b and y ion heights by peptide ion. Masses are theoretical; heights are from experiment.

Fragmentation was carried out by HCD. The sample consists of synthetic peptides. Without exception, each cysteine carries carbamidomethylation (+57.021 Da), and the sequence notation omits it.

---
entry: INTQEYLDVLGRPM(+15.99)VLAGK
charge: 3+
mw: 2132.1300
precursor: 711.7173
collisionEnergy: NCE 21
m_z: [147.11, 204.13, 228.13, 275.17, 329.18, 444.26, 457.24, 472.77, 529.31, 578.85, 586.28, 636.36, 692.90, 701.87, 731.41, 749.35, 774.43, 838.96, 862.43, 902.98, 953.51, 977.46, 1010.53, 1156.69, 1189.61]
h: [2, 2, 55, 1, 15, 3, 5, 7, 5, 9, 7, 32, 20, 2, 2, 2, 41, 51, 1, 31, 100, 1, 25, 1, 1]
ion: ["y1", "y2", "b2", "y3", "b3", "y8++", "b4", "y9++", "y10++", "y11++", "b5", "y12++", "y13++", "b12++", "y7", "b6", "y14++", "y15++", "b7", "y16++", "y17++", "b8", "y18++", "y11", "b10"]

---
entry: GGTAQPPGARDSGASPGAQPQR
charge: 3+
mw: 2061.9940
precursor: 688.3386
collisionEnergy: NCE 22
m_z: [216.10, 287.14, 377.20, 400.23, 415.19, 420.72, 512.25, 612.29, 655.81, 727.86, 753.40, 776.38, 824.91, 840.43, 888.94, 1310.61]
h: [2, 8, 10, 1, 23, 3, 1, 2, 9, 1, 7, 6, 100, 1, 10, 3]
ion: ["b3", "b4", "y7++", "y3", "b5", "y8++", "b6", "b14++", "b15++", "y15++", "y7", "y16++", "y17++", "y8", "y18++", "b15"]

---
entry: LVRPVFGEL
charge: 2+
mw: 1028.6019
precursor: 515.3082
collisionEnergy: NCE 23
m_z: [132.10, 213.16, 261.14, 283.19, 318.17, 356.73, 369.26, 385.24, 409.23, 449.76, 458.77, 465.23, 466.31, 565.38, 661.36, 712.45, 769.47, 817.46, 898.51, 916.53]
h: [50, 10, 6, 1, 8, 2, 30, 11, 1, 52, 1, 11, 1, 31, 19, 43, 41, 22, 100, 4]
ion: ["y1", "b2", "y2", "b5++", "y3", "b6++", "b3", "b7++", "y7++", "b8++", "y8++", "y4", "b4", "b5", "y6", "b6", "b7", "y7", "b8", "y8"]

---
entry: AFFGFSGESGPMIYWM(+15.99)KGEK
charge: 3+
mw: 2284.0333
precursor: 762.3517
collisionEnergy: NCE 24
m_z: [147.11, 219.11, 333.18, 366.18, 423.20, 570.27, 608.31, 649.82, 678.33, 721.84, 794.39, 814.88, 858.39, 931.93, 957.45, 960.44, 1033.97, 1070.53, 1298.63]
h: [5, 50, 4, 11, 14, 6, 4, 5, 10, 14, 8, 40, 84, 28, 12, 100, 66, 5, 5]
ion: ["y1", "b2", "y3", "b3", "b4", "b5", "y5", "y10++", "y11++", "y12++", "y6", "y14++", "y15++", "y16++", "y7", "y17++", "y18++", "y8", "y10"]

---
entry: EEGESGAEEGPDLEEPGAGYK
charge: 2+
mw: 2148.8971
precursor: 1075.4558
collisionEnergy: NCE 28
m_z: [147.11, 259.09, 310.18, 316.11, 367.20, 438.23, 445.16, 495.26, 532.19, 588.28, 589.21, 592.31, 616.79, 660.25, 681.31, 721.35, 745.84, 781.35, 789.29, 809.87, 850.39, 853.38, 917.90, 918.33, 946.41, 963.48, 975.35, 1078.51, 1175.56, 1187.43, 1232.58, 1300.52, 1361.62, 1429.56, 1490.66, 1558.60, 1561.70, 1618.72, 1705.76, 1891.82]
h: [4, 7, 4, 7, 15, 4, 6, 4, 4, 1, 3, 100, 1, 12, 1, 19, 1, 1, 8, 1, 12, 3, 1, 9, 3, 8, 4, 2, 22, 1, 40, 3, 18, 2, 12, 4, 4, 6, 4, 1]
ion: ["y1", "b2", "y2", "b3", "y3", "y4", "b4", "y5", "b5", "y11++", "b6", "y6", "y12++", "b7", "y13++", "y7", "y14++", "y15++", "b8", "y16++", "y8", "y17++", "y18++", "b9", "y19++", "y9", "b10", "y10", "y11", "b12", "y12", "b13", "y13", "b14", "y14", "b15", "y15", "y16", "y17", "y19"]

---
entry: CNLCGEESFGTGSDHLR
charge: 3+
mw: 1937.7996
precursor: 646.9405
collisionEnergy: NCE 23
m_z: [175.12, 275.08, 288.20, 314.16, 342.67, 388.16, 393.20, 421.71, 425.26, 495.24, 538.76, 540.29, 548.20, 603.28, 627.32, 667.80, 684.34, 696.31, 734.26, 776.33, 785.39, 832.87, 842.41, 863.30, 889.89, 950.33, 989.48, 1076.51]
h: [4, 42, 1, 2, 7, 38, 11, 16, 4, 12, 12, 4, 13, 11, 7, 7, 24, 74, 7, 100, 12, 85, 39, 6, 9, 9, 6, 4]
ion: ["y1", "b2", "y2", "y5++", "y6++", "b3", "y7++", "y8++", "y3", "y9++", "y10++", "y4", "b4", "y11++", "y5", "y12++", "y6", "y13++", "b6", "y14++", "y7", "y15++", "y8", "b7", "y16++", "b8", "y9", "y10"]

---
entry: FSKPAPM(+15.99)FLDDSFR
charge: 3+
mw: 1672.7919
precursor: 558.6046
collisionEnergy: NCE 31
m_z: [175.12, 235.11, 266.15, 314.68, 322.19, 363.20, 376.68, 388.19, 409.22, 460.26, 461.73, 518.27, 523.73, 524.25, 531.29, 572.26, 575.78, 607.78, 639.27, 656.31, 720.35, 752.36, 763.87, 775.38, 899.43, 922.45, 1046.46, 1143.51, 1150.56, 1214.55, 1311.60]
h: [8, 9, 1, 31, 3, 2, 1, 25, 36, 1, 5, 1, 1, 36, 15, 32, 2, 2, 100, 14, 11, 40, 11, 21, 44, 10, 3, 5, 1, 1, 3]
ion: ["y1", "b2", "b5++", "b6++", "y2", "b3", "y6++", "b7++", "y3", "b4", "b8++", "b9++", "y8++", "y4", "b5", "y9++", "b10++", "y10++", "y5", "y11++", "y12++", "y6", "y13++", "b7", "y7", "b8", "y8", "y9", "b10", "y10", "y11"]

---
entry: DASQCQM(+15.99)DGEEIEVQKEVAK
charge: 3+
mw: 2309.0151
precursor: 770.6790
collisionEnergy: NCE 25
m_z: [147.11, 187.07, 218.15, 274.10, 317.22, 401.25, 402.16, 465.77, 522.31, 562.19, 574.36, 586.83, 651.35, 679.86, 690.25, 702.41, 737.38, 801.48, 810.89, 837.29, 874.92, 930.53, 952.31, 954.94, 1018.97, 1043.61, 1062.48, 1082.46, 1172.65, 1267.42, 1358.72]
h: [3, 19, 3, 10, 1, 1, 7, 2, 3, 8, 2, 4, 1, 8, 2, 2, 14, 4, 27, 3, 38, 5, 2, 100, 21, 2, 25, 1, 2, 2, 2]
ion: ["y1", "b2", "y2", "b3", "y3", "y7++", "b4", "y8++", "y9++", "b5", "y5", "y10++", "y11++", "y12++", "b6", "y6", "y13++", "y7", "y14++", "b7", "y15++", "y8", "b8", "y16++", "y17++", "y9", "y18++", "b19++", "y10", "b11", "y12"]

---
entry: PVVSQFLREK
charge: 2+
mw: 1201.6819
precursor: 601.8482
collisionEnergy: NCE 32
m_z: [147.11, 197.13, 276.16, 296.20, 383.23, 410.74, 432.26, 454.25, 464.27, 503.79, 511.29, 528.80, 545.34, 553.32, 658.36, 692.41, 771.44, 820.47, 907.50, 927.54, 1006.57, 1056.58, 1105.64]
h: [5, 100, 3, 25, 6, 1, 9, 6, 2, 25, 4, 3, 9, 12, 2, 19, 1, 14, 68, 2, 81, 3, 13]
ion: ["y1", "b2", "y2", "b3", "b4", "y6++", "y3", "y7++", "b8++", "y8++", "b5", "b9++", "y4", "y9++", "b6", "y5", "b7", "y6", "y7", "b8", "y8", "b9", "y9"]

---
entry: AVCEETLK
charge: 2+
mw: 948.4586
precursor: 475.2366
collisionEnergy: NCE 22
m_z: [147.11, 171.11, 260.20, 331.14, 361.24, 390.18, 439.72, 460.19, 490.29, 589.23, 619.33, 690.28, 779.36, 803.36, 878.43]
h: [2, 33, 1, 6, 2, 41, 11, 1, 3, 1, 13, 1, 100, 1, 1]
ion: ["y1", "b2", "y2", "b3", "y3", "y6++", "y7++", "b4", "y4", "b5", "y5", "b6", "y6", "b7", "y7"]

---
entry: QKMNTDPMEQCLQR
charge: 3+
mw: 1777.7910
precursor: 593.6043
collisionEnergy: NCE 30
m_z: [175.12, 257.16, 288.65, 303.18, 352.68, 359.66, 388.20, 408.19, 416.26, 473.71, 482.72, 502.24, 531.25, 538.23, 576.29, 588.76, 602.26, 603.29, 704.35, 718.32, 815.37, 825.87, 833.39, 946.41, 964.43, 1061.49, 1075.45, 1203.51]
h: [26, 3, 4, 27, 3, 9, 6, 12, 31, 2, 2, 4, 61, 4, 69, 2, 1, 4, 85, 30, 24, 1, 100, 9, 24, 31, 3, 1]
ion: ["y1", "b2", "y4++", "y2", "y5++", "b6++", "b3", "b7++", "y3", "b8++", "y7++", "b4", "y8++", "b9++", "y4", "y9++", "b10++", "b5", "y5", "b6", "b7", "y13++", "y6", "b8", "y7", "y8", "b9", "b10"]

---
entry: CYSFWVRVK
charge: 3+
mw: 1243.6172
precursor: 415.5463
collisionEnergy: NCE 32
m_z: [147.11, 246.18, 251.18, 324.10, 344.22, 402.28, 411.13, 417.75, 461.27, 501.35, 687.43, 834.50, 921.53]
h: [35, 9, 5, 14, 11, 39, 18, 13, 9, 99, 100, 14, 12]
ion: ["y1", "y2", "y4++", "b2", "y5++", "y3", "b3", "y6++", "y7++", "y4", "y5", "y6", "y7"]

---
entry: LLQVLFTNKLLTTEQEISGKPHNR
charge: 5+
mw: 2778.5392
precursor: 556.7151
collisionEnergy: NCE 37
m_z: [175.12, 227.18, 262.14, 289.16, 355.23, 398.21, 426.22, 454.30, 454.76, 519.28, 523.27, 583.31, 708.39, 795.42, 908.51, 929.55, 1037.55]
h: [24, 21, 9, 5, 22, 42, 7, 11, 19, 14, 100, 6, 18, 31, 11, 7, 6]
ion: ["y1", "b2", "y4++", "y2", "b3", "y7++", "y3", "b4", "y8++", "y9++", "y4", "y10++", "y6", "y7", "y8", "b8", "y9"]

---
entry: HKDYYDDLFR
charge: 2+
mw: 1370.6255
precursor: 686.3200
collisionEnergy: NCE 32
m_z: [175.12, 266.16, 322.19, 381.19, 435.27, 469.19, 525.73, 544.25, 550.30, 617.79, 665.33, 707.31, 822.34, 828.39, 937.37, 991.45, 1050.45, 1106.48, 1197.52, 1234.57]
h: [15, 28, 4, 7, 31, 1, 1, 3, 25, 19, 8, 2, 4, 15, 5, 41, 2, 100, 1, 31]
ion: ["y1", "b2", "y2", "b3", "y3", "b7++", "b8++", "b4", "y4", "y9++", "y5", "b5", "b6", "y6", "b7", "y7", "b8", "y8", "b9", "y9"]